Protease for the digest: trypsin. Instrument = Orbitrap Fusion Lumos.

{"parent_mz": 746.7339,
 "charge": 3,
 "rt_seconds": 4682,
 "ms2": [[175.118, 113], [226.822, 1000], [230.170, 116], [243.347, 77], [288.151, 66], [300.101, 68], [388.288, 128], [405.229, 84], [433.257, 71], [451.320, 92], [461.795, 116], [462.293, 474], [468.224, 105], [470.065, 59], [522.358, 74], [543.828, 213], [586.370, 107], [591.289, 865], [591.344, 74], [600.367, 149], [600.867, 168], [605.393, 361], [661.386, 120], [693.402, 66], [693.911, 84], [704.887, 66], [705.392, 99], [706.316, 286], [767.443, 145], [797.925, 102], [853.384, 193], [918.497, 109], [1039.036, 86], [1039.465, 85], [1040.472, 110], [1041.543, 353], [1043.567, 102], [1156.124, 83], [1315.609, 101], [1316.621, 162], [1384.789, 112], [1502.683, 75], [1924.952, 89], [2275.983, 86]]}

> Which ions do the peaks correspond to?
175.118 (y1), 405.229 (y3), 462.293 (b3++), 543.828 (b4++), 591.289 (y5), 600.367 (b5++), 600.867 (b5++ 13C), 693.402 (b6++), 706.316 (y6), 853.384 (y7), 1039.465 (y8), 1040.472 (y8 13C), 1315.609 (y10), 1316.621 (y10 13C)

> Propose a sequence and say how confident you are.
[TMTpro]-K[TMTpro]ADYIWFN[Deamidated]GEMVR, probability 99%

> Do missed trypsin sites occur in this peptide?
1 skipped, after K1.

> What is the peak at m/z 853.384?
It is y7 at m/z 853.384: the last 7 residues (FNGEMVR), charge 1+.

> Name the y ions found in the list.
y1, y3, y5, y6, y7, y8 and y10.

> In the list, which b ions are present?
b3, b4, b5 and b6.